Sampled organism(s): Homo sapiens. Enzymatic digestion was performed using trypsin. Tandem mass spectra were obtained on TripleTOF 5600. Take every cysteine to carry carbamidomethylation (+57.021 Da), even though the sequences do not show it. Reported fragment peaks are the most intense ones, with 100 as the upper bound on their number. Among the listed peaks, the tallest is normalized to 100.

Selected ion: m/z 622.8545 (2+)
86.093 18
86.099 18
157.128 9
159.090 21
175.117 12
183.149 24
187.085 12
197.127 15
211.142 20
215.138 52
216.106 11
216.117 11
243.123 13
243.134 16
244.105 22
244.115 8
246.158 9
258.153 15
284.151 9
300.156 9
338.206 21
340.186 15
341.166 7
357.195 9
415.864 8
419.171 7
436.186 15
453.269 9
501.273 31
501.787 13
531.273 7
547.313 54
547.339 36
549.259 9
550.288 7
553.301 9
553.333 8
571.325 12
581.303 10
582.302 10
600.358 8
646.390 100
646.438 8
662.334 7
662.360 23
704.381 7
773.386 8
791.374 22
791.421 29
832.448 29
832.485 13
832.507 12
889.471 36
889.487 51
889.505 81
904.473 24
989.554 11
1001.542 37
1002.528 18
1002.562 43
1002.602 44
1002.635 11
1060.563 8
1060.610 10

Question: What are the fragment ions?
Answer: 175.117 y1 +R | 246.158 y2 +A | 547.313 y5 +STL | 646.390 y6 +V | 889.487 y8 +GW | 1002.562 y9 +L | 501.787 y9(2+) | 243.134 b2 +EL | 338.206 b3-H2O | 581.303 b5-H2O | 215.138 a2 | 86.099 immonium L/I | 159.090 immonium W

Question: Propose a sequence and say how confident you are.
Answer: ELLGWVSTLAR - secure